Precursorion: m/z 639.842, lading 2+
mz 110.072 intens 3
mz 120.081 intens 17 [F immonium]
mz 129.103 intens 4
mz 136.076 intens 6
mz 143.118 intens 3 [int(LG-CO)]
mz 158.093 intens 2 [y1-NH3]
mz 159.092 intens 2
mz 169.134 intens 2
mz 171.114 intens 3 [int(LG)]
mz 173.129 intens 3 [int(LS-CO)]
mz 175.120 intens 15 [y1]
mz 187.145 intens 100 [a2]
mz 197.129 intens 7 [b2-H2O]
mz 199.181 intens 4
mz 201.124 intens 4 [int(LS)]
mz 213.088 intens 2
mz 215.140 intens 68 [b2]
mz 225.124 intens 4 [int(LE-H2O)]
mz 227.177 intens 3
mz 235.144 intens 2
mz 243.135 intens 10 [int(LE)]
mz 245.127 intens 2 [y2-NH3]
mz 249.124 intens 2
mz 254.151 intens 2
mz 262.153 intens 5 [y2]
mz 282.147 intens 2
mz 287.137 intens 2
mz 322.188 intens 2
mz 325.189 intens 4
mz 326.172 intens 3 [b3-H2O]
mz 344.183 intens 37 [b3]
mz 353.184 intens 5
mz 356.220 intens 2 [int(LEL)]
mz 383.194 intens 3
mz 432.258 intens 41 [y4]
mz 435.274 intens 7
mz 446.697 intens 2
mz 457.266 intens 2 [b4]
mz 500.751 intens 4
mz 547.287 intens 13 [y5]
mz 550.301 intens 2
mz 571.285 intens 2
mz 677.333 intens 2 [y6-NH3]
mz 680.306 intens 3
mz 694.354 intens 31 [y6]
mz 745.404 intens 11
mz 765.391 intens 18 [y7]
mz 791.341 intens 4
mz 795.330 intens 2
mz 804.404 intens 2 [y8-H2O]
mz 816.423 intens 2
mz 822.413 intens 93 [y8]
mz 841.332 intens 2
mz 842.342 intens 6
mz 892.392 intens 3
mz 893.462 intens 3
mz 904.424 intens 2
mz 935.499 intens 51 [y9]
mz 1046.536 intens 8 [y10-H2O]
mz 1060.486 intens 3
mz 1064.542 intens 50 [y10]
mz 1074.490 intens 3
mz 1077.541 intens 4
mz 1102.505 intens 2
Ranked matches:
1. TLELGAFDGLSR - 99%
Modifications: none; Intensity explained: 84%; Bond coverage: 9 of 11; Protein match: Leucine-rich repeats and immunoglobulin-like domains protein 1 (LRIG1, Q96JA1); Order not shown by the fragments: T1-L2, G9-L10

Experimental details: Sample from Homo sapiens. Fragmentation type: HCD.